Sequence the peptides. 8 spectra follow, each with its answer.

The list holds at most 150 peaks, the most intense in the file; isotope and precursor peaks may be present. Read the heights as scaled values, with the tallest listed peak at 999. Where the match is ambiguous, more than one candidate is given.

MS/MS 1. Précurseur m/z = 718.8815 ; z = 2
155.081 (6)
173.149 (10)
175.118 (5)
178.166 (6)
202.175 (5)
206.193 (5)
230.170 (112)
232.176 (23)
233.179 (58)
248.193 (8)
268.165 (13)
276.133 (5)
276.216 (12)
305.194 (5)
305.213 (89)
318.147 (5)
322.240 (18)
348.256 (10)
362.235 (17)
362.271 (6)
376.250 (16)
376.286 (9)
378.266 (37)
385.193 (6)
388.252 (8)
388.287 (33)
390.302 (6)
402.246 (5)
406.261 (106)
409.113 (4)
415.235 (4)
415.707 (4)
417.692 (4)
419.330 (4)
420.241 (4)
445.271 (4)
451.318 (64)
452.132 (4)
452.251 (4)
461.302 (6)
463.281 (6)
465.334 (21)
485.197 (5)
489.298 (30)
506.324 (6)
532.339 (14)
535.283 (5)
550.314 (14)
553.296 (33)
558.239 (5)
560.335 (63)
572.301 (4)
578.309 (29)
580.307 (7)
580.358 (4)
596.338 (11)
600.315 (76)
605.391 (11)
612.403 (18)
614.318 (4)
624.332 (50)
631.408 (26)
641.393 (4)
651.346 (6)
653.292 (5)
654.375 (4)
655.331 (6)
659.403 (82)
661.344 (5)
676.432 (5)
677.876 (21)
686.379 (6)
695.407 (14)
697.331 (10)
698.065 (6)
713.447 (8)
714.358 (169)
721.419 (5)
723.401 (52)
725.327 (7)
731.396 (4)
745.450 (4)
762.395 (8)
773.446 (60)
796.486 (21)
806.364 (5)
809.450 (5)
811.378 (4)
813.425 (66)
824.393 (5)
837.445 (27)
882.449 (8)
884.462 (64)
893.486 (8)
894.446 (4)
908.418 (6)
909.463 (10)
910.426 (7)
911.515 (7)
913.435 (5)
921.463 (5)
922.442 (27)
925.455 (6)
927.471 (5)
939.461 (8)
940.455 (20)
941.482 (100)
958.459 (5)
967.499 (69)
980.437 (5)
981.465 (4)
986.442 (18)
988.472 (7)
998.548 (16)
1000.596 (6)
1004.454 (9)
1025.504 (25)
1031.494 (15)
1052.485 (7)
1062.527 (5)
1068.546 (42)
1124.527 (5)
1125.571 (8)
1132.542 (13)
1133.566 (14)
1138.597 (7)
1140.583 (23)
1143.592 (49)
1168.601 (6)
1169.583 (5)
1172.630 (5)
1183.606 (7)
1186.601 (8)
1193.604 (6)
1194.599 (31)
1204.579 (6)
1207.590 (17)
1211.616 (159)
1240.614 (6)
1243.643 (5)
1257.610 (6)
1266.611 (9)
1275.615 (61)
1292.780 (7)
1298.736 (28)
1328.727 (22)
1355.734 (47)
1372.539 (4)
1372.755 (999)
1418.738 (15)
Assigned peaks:
- whole tag, 305.213
- M[+15.9949]AV internal, 318.147
- a1, 378.266
- b1, 406.261
- y1, 451.318
- b2-CH4SO, 489.298
- b2-H2O, 535.283
- b2, 553.296
- b3-CH4SO, 560.335
- a3, 596.338
- y2, 600.315
- b3, 624.332
- b4-CH4SO, 659.403
- a4, 695.407
- y3-NH3, 697.331
- y3, 714.358
- b4, 723.401
- b5-CH4SO, 773.446
- a5, 809.450
- y4, 813.425
- b5, 837.445
- y5, 884.462
- b6-CH4SO, 922.442
- y6-CH4SO, 967.499
- b6, 986.442
- y6, 1031.494
Hits:
#1 [+304.2071]-TM[+15.9949]AVNC[+45.9877]K[+304.2071] - 0.90

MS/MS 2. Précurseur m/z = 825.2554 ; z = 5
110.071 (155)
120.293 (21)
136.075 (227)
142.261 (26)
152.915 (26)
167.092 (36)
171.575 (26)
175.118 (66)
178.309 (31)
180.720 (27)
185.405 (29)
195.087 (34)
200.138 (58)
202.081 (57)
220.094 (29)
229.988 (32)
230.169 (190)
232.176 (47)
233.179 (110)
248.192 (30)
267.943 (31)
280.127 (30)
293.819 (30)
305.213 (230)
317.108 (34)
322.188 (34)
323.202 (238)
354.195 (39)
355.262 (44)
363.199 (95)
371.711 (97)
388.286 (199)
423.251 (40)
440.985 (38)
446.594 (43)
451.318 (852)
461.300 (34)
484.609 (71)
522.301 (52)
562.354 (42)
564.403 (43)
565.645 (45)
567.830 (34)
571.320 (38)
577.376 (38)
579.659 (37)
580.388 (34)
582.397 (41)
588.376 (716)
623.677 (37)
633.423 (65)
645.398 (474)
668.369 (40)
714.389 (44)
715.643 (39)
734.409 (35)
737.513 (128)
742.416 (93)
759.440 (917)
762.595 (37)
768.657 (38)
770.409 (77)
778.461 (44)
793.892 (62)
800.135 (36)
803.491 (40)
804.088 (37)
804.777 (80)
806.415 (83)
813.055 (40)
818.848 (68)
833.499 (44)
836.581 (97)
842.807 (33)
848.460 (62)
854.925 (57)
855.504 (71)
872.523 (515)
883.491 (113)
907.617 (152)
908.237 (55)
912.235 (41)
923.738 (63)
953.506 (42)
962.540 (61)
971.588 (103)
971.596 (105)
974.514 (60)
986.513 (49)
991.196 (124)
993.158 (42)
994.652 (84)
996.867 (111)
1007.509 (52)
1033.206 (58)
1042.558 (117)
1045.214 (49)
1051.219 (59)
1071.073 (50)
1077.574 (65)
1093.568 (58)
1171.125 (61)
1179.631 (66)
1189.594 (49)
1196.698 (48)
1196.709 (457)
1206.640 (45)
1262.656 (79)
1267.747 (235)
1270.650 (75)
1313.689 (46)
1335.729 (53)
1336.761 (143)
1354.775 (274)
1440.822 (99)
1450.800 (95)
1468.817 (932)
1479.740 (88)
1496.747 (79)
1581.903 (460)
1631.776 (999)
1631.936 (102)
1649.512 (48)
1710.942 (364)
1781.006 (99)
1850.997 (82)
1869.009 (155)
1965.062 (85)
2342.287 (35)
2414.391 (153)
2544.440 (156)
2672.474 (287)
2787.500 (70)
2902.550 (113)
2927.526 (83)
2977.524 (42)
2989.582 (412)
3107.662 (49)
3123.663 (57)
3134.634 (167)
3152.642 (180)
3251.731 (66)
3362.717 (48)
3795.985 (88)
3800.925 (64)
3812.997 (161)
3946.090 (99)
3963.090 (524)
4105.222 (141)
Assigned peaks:
- Imm-H, 110.071
- Imm-Y, 136.075
- GH-CO internal, 167.092
- GH internal, 195.087
- SN internal, 202.081
- whole tag, 305.213
- DNS internal, 317.108
- y3++, 323.202
- y4-NH3++, 371.711
- y1, 451.318
- K[+304.2071]E internal, 562.354
- y7++, 567.830
- y2, 588.376
- SIK[+304.2071] internal, 633.423
- y3, 645.398
- y9++, 668.369
- y13+++, 714.389
- b1, 737.513
- y4-NH3, 742.416
- y4, 759.440
- K[+304.2071]EED internal, 806.415
- b2, 836.581
- y12++, 854.925
- y5-NH3, 855.504
- y5, 872.523
- b3, 907.617
- y6, 971.596
- b4, 994.652
- b20+++, 996.867
- b21+++, 1051.219
- y13++, 1071.073
- y15++, 1171.125
- b6, 1196.709
- y16++, 1206.640
- y17-NH3++, 1262.656
- b7, 1267.747
- y9, 1335.729
- b8, 1354.775
- a9, 1440.822
- b9-H2O, 1450.800
- b9, 1468.817
- b10, 1581.903
- b11, 1710.942
- b13-H2O, 1850.997
- b13, 1869.009
- b14-NH3, 1965.062
- b15, 2414.391
- b17, 2672.474
- b18, 2787.500
- b21-NH3, 3134.634
Hits:
#1 [+304.2071]-K[+304.2071]VASSDASNIEASIK[+304.2071]EEDNSYVINGHK[+304.2071] - 0.99

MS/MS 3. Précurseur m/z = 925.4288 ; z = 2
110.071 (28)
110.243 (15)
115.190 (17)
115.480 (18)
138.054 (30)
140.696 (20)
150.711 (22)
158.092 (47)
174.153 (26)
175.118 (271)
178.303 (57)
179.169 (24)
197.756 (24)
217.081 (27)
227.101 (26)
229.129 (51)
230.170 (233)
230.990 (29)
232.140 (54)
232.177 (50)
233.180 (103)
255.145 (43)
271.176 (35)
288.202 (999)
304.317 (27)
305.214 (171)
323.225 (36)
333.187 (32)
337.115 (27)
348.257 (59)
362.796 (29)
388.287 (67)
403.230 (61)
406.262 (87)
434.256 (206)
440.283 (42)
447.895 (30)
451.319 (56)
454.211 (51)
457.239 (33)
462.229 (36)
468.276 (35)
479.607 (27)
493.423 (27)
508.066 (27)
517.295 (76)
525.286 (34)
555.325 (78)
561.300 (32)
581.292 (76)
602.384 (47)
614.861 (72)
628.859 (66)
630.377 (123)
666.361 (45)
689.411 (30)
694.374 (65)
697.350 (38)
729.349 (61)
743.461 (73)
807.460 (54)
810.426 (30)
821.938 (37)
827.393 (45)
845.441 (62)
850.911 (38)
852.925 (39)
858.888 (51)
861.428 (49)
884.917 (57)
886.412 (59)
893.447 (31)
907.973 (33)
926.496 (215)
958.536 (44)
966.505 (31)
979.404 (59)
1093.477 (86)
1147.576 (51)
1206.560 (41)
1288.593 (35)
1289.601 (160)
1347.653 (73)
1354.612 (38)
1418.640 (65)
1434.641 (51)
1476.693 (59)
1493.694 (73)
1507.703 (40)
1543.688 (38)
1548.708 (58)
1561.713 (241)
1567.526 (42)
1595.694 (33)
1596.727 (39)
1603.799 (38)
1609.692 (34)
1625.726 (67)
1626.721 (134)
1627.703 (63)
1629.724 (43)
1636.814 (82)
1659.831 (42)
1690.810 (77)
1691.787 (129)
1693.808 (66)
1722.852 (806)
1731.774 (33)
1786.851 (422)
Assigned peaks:
- y1-NH3, 158.092
- y1, 175.118
- y2-NH3, 271.176
- y2, 288.202
- whole tag, 305.214
- y3, 403.230
- a1, 406.262
- b1, 434.256
- b2-CH4SO, 517.295
- b2, 581.292
- b3-CH4SO, 630.377
- b3, 694.374
- y6-CH4SO, 729.349
- b4-CH4SO, 743.461
- b4, 807.460
Hits:
#1 [+304.2071]-EM[+15.9949]LIC[+45.9877]TNM[+15.9949]EDLR - 0.90

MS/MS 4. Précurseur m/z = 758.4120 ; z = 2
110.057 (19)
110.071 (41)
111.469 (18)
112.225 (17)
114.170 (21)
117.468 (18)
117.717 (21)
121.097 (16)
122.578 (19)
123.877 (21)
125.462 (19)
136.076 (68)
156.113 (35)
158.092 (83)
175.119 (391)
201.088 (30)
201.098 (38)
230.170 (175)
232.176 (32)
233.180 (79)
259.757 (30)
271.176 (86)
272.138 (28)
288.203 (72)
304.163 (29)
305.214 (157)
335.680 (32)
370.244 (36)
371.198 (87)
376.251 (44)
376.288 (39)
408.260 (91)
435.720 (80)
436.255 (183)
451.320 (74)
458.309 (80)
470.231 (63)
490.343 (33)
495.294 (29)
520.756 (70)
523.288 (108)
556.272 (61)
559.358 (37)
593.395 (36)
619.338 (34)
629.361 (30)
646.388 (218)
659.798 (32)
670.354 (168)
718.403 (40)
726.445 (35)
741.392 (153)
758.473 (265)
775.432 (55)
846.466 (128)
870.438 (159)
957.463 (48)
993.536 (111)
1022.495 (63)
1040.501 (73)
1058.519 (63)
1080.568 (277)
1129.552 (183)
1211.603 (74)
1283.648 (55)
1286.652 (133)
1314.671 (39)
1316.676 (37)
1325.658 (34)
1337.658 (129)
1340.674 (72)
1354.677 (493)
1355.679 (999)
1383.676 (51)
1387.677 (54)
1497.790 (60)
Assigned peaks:
- y1-NH3, 158.092
- y1, 175.119
- AE internal, 201.088
- y2-NH3, 271.176
- y2, 288.203
- whole tag, 305.214
- y3-NH3, 370.244
- a1, 408.260
- b1, 436.255
- y4, 458.309
- a2, 495.294
- b2, 523.288
- y5, 559.358
- y6-NH3, 629.361
- y6, 646.388
- b3, 670.354
- b4, 741.392
- y7, 775.432
- y8, 846.466
- b5, 870.438
- b6, 957.463
- y9, 993.536
- b7-H2O, 1040.501
- b7, 1058.519
- y10, 1080.568
- b8, 1129.552
Hits:
#1 [+304.2071]-MSFAESTAVLR - 0.99

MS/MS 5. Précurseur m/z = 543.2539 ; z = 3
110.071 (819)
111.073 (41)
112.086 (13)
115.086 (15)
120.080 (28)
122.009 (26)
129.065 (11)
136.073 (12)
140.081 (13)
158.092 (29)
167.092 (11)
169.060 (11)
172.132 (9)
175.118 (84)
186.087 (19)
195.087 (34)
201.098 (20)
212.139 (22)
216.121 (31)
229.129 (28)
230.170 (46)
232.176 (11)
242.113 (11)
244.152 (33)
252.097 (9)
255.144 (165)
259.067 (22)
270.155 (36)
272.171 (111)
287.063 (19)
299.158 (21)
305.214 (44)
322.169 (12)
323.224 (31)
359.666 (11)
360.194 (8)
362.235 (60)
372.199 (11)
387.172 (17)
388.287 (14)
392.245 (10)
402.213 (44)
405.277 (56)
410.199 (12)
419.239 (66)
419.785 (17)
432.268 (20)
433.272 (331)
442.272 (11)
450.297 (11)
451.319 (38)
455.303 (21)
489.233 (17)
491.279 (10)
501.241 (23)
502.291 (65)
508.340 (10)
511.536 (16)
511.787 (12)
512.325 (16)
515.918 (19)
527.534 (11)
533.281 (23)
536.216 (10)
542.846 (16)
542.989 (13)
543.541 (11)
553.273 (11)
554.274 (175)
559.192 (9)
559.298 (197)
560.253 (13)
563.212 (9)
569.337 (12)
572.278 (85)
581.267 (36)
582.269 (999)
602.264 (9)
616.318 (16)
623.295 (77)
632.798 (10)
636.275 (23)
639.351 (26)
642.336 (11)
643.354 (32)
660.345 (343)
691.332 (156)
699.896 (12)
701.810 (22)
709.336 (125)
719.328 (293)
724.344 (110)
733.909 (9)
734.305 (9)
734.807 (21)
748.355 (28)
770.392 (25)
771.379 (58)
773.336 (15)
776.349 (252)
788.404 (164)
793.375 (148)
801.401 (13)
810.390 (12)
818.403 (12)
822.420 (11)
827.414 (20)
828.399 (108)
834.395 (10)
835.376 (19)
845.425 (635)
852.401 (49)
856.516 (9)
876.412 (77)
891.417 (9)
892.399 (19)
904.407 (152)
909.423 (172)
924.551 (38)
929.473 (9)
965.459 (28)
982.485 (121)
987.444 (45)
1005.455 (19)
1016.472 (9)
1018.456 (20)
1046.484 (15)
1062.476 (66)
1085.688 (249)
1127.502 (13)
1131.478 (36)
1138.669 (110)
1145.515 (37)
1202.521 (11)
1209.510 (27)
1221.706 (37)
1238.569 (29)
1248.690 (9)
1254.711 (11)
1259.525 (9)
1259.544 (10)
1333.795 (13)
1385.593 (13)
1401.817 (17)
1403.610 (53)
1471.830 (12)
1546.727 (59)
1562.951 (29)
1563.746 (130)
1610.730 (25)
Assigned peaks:
- Imm-H, 110.071
- Imm-H isotope, 111.073
- Imm-R-NH3, 112.086
- Imm-F, 120.080
- y1-NH3, 158.092
- HG-CO internal, 167.092
- y1, 175.118
- GQ internal, 186.087
- HG internal, 195.087
- y2-NH3, 255.144
- C[+45.9877]H-CO internal, 259.067
- y2, 272.171
- C[+45.9877]H internal, 287.063
- whole tag, 305.214
- b1, 362.235
- y3-NH3, 402.213
- a2, 405.277
- y3, 419.239
- b2, 433.272
- a3, 554.274
- y5-CH4SO, 559.298
- b3, 582.269
- y5, 623.295
- y6-CH4SO, 660.345
- a4, 691.332
- b4, 719.328
- y6, 724.344
- a5, 748.355
- b5, 776.349
- y7-CH4SO, 788.404
- y7-H2O, 834.395
- y7-NH3, 835.376
- y8-CH4SO, 845.425
- y7, 852.401
- a6, 876.412
- y8-H2O, 891.417
- y8-NH3, 892.399
- b6, 904.407
- y8, 909.423
- y9-CH4SO, 982.485
- b7-H2O, 987.444
- b7, 1005.455
- y9, 1046.484
- b8, 1062.476
- y10-CH4SO, 1131.478
- b9-CH4SO, 1145.515
- y11-CH4SO, 1202.521
- b9, 1209.510
Hits:
#1 [+304.2071]-GAC[+45.9877]HGQTGM[+15.9949]FPR - 0.90

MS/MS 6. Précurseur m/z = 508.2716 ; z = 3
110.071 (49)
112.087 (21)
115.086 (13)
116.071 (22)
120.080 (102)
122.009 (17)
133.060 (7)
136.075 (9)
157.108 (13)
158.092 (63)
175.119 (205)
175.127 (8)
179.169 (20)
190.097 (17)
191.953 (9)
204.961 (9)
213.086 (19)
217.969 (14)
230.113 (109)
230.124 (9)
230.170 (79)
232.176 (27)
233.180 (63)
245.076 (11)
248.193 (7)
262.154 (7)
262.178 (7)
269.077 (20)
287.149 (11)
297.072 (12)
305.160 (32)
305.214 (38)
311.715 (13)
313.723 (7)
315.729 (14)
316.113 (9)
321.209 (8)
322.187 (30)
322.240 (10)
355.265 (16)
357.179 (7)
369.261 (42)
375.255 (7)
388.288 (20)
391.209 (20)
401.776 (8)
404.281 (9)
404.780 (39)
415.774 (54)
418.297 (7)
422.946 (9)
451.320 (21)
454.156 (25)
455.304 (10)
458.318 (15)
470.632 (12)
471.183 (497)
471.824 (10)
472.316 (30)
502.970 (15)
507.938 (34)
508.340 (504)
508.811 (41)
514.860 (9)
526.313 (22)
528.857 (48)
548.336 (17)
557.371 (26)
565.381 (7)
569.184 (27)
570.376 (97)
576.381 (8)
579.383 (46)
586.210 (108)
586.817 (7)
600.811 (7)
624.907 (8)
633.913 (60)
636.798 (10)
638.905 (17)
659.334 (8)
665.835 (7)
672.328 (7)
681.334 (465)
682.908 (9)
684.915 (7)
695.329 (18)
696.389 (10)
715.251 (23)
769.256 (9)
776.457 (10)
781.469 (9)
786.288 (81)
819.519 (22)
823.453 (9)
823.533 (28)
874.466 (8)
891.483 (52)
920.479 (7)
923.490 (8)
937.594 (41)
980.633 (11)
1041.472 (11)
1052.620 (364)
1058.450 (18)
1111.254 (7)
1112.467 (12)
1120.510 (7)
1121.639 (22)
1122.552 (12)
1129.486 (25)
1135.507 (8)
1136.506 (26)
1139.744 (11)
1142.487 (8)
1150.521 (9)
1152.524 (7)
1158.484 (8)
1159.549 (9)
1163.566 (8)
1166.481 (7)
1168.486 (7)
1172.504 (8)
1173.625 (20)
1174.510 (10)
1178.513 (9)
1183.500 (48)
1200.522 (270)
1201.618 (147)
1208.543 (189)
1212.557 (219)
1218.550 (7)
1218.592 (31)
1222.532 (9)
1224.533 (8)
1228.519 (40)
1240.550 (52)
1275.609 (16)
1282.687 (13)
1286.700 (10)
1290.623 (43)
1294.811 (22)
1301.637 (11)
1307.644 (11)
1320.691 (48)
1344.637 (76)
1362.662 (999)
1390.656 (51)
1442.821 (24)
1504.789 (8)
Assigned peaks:
- Imm-R-NH3, 112.087
- Imm-F, 120.080
- y1-H2O, 157.108
- y1-NH3, 158.092
- y1, 175.119
- y2-NH3, 305.160
- whole tag, 305.214
- AED internal, 316.113
- y2, 322.187
- b1++, 369.261
- b2++, 404.780
- y3-NH3, 454.156
- y3, 471.183
- y4-NH3, 569.184
- y4, 586.210
- b6-H2O++, 665.835
- y5, 715.251
- y6-NH3, 769.256
- y6, 786.288
- b3, 937.594
- b4, 1052.620
- a5, 1173.625
- b5, 1201.618
Hits:
#1 [+304.2071]-K[+304.2071]AEDC[+45.9877]FR - 0.90

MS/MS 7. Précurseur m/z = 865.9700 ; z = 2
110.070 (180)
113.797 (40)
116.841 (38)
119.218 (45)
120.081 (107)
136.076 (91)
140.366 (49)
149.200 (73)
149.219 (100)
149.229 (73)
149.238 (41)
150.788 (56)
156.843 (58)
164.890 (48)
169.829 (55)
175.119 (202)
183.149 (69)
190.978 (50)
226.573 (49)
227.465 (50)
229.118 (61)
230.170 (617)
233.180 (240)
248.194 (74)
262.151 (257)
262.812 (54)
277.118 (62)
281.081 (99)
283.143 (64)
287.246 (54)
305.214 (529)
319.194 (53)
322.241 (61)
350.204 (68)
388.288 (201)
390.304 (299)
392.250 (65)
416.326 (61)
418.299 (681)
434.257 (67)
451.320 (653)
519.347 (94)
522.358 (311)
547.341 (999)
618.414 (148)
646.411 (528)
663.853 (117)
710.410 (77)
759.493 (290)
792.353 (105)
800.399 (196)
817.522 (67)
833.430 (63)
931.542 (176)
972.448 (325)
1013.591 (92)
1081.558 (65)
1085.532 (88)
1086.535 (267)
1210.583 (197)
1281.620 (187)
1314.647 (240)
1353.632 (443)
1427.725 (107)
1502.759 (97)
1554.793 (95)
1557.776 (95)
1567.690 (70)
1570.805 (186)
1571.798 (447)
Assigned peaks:
- EV internal, 229.118
- whole tag, 305.214
- a1, 390.304
- b1, 418.299
- y1, 451.320
- a2, 519.347
- y2, 522.358
- b2, 547.341
- a3, 618.414
- b3, 646.411
- b4, 759.493
- y4, 800.399
- b6, 931.542
- y6, 972.448
- y7, 1085.532
Hits:
#1 [+304.2071]-IEVIGDC[+45.9877]EAK[+304.2071] - 0.90

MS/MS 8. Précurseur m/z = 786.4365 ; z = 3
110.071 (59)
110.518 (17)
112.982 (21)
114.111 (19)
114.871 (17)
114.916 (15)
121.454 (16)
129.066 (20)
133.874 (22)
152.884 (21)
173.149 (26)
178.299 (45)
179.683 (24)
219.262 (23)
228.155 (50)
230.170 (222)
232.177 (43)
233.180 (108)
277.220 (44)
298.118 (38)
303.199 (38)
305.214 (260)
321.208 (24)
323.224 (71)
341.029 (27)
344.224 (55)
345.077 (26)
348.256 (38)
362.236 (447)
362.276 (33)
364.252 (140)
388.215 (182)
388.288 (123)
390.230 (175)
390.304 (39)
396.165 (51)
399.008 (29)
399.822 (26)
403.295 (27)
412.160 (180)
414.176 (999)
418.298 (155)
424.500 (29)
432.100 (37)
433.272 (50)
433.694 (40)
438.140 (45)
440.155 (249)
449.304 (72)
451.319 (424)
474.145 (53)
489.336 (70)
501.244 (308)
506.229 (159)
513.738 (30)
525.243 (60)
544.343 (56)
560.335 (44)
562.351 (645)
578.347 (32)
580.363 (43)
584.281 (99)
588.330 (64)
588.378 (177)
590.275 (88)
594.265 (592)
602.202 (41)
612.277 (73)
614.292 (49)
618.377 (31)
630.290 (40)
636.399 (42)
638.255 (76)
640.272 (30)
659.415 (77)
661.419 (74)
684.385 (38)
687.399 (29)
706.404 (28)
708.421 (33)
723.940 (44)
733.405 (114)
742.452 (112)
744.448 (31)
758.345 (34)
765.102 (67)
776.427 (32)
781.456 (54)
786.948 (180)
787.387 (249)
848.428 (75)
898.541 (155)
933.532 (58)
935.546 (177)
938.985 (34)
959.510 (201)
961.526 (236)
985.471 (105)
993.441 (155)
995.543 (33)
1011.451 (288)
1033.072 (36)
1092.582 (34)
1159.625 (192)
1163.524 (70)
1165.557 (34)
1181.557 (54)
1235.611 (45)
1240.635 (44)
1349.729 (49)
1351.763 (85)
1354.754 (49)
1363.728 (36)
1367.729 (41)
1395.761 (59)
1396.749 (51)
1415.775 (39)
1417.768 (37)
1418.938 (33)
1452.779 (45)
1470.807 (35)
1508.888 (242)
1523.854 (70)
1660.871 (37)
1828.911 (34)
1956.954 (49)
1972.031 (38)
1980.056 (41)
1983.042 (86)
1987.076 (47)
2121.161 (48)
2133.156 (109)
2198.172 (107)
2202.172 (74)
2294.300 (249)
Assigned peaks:
- Imm-H, 110.071
- whole tag, 305.214
- a1, 390.304
- b1, 418.298
- y1, 451.319
- b2, 489.336
- y2, 588.378
- b3, 618.377
- y3, 659.415
- b4, 733.405
- y4-CH4SO, 742.452
- precursor-CH4SO+++, 765.102
- b9++, 776.427
- b5, 848.428
- y6-CH4SO, 898.541
- b7, 1395.761
- b8, 1452.779
Hits:
#1 [+304.2071]-LAEDDK[+304.2071]DGVM[+15.9949]AHK[+304.2071] - 0.90

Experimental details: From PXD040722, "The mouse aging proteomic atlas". The biological source of the sample is Mus musculus. Cleavage enzyme: trypsin. Tandem mass spectra were obtained on Orbitrap Fusion Lumos.